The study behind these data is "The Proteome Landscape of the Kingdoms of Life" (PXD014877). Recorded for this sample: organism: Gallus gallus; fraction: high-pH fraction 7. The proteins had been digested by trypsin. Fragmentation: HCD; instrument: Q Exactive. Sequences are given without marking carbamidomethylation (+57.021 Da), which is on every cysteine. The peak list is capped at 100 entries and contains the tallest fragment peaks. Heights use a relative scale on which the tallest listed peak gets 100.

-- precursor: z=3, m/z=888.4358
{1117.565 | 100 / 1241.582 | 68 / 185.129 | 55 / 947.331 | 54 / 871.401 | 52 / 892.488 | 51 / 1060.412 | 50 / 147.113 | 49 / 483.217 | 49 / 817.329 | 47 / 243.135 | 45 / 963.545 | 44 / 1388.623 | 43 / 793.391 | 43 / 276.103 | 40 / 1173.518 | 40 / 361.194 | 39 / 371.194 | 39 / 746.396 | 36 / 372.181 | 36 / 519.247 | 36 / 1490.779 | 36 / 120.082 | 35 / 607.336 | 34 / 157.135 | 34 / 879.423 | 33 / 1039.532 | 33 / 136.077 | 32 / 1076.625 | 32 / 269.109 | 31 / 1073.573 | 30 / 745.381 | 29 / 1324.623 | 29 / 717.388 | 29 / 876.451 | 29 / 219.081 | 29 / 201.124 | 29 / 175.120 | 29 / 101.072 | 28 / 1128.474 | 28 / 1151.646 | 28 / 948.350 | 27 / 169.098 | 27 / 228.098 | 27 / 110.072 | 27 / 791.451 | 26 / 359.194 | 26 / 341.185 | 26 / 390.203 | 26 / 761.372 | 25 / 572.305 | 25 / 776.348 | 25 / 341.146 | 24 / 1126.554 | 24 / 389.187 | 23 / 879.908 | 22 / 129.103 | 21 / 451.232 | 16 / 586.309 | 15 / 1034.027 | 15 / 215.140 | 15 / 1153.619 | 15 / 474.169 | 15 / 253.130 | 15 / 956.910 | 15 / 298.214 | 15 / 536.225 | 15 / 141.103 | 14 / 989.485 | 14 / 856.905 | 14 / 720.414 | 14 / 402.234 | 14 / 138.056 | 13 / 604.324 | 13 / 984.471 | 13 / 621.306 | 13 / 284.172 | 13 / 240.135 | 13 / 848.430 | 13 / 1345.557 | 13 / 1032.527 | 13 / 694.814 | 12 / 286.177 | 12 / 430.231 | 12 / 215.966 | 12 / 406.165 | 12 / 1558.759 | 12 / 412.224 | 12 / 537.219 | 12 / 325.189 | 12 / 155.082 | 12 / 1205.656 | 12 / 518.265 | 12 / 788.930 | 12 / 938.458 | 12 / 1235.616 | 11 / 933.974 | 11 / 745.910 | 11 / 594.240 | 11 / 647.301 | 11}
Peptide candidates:
* MHDYDGNNLLDGLELATAISHVHK (very strong, 99%)
Elemental formula: C115H179N33O38S
Calculated mass: 2662.2809 Da
Bonds covered: 14 of 23
From protein: Multiple coagulation factor deficiency 2 (MCFD2, Q5ZJB5)
Taxon: Gallus gallus
Order taken from the database: M1-H2, D3-N8, D11-G12, S20-V22
What each peak is:
  110.072 imm H
  129.103 y1-H2O
  136.077 imm Y
  147.113 y1
  269.109 b2
  284.172 y2
  286.177 internal LAT
  474.169 b8²⁺
  607.336 y5
  720.414 y6
  745.910 y14²⁺
  791.451 y7
  892.488 y8
  947.331 b8
  963.545 y9
  1060.412 b9
  1076.625 y10
  1173.518 b10
  1205.656 y11
  1345.557 b12
  1490.779 y14